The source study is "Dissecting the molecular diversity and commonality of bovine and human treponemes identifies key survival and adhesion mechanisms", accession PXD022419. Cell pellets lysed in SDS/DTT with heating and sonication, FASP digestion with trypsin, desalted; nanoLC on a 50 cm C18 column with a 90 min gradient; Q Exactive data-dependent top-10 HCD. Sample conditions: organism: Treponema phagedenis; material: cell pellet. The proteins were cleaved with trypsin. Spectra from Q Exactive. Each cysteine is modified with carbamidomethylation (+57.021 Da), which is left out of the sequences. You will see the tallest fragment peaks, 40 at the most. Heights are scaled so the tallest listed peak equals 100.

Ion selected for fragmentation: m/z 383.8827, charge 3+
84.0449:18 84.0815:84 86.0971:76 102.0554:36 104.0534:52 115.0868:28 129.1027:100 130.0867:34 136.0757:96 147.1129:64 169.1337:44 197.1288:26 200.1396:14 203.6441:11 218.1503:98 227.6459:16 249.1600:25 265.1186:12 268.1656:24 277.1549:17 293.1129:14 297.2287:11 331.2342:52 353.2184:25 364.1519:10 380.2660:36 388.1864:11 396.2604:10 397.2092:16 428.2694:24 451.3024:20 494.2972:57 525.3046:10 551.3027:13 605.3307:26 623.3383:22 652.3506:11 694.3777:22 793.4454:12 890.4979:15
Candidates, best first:
1. MKPVAEYLAK (0.99)
PTMs: none; Calculated mass: 1148.6264 Da; Measured neutral mass: 1148.626 Da; Stretches of unproven order: M1-K2
Marked peaks: 147.1129 (y1), 218.1503 (y2), 331.2342 (y3), 494.2972 (y4), 623.3383 (y5), 694.3777 (y6), 793.4454 (y7), 890.4979 (y8), 129.1027 (y1-H2O), 130.0867 (y1-NH3), 200.1396 (y2-H2O), 605.3307 (y5-H2O), 169.1337 (int PV-CO), 197.1288 (int PV), 249.1600 (int YL-CO), 265.1186 (int EY-CO), 268.1656 (int PVA), 277.1549 (int YL), 293.1129 (int EY), 364.1519 (int AEY), 396.2604 (int KPVA), 397.2092 (int PVAE), 84.0449 (immonium E-H2O), 84.0815 (immonium K-NH3), 86.0971 (immonium L/I), 102.0554 (immonium E), 104.0534 (immonium M), 136.0757 (immonium Y)